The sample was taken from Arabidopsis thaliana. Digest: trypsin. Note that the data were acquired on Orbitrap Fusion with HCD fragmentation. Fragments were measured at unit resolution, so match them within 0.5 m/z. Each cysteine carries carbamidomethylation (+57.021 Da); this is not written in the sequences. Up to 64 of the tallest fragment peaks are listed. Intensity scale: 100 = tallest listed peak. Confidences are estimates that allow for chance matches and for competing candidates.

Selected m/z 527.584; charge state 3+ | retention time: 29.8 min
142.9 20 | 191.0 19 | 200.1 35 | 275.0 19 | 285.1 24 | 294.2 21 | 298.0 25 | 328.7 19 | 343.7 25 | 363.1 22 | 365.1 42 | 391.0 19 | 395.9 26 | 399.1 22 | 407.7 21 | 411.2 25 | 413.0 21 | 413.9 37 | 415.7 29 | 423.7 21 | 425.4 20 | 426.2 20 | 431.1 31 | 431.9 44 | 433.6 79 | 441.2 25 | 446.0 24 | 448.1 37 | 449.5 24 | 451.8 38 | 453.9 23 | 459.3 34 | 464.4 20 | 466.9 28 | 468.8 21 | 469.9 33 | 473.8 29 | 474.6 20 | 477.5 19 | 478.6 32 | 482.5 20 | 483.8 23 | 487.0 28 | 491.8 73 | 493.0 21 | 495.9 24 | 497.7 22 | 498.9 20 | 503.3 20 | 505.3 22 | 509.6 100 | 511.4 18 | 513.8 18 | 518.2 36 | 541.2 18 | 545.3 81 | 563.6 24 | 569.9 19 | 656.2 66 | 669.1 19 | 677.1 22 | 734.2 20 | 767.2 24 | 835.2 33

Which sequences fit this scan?
NLHCSGQQPQHFK, probability 99%

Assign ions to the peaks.
y5: 656.2
b3: 365.1
a2: 200.1
y3: 431.1
b7^2: 399.1
y11^2: 677.1
y2: 294.2
y5^2: 328.7
b6: 669.1
y4-H2O: 541.2

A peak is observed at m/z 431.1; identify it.
m/z 431.1, ion y3, the last 3 residues (HFK), charge 1+.

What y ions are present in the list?
y2, y3, y5 and y11.